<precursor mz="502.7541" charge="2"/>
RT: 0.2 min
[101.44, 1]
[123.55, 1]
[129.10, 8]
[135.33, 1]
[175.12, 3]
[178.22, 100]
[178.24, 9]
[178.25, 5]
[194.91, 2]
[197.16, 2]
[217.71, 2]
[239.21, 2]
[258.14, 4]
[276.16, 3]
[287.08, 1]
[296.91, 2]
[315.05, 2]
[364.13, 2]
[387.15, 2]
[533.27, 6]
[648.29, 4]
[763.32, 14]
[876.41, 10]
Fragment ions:
y1 +R: 175.12
y4 +QTE: 533.27
y5 +D: 648.29
y6 +D: 763.32
y7 +I: 876.41
ID: KIDDQTER
Confidence: 99%
Modifications: none
Calculated mass: 1003.4934 Da
Mass error: +0.2 ppm
Share of listed intensity explained: 20%
Backbone bonds with an ion: 5 of 7
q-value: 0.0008
Residues the ladder does not order: Q5-E7

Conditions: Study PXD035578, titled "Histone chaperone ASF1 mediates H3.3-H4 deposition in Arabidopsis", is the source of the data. Sample organism: Arabidopsis thaliana. Recorded for this sample: strain: Col-0; method: IP-MS, 140 min gradient, Orbitrap. Proteins were subjected to digestion with trypsin. Fragmented by HCD.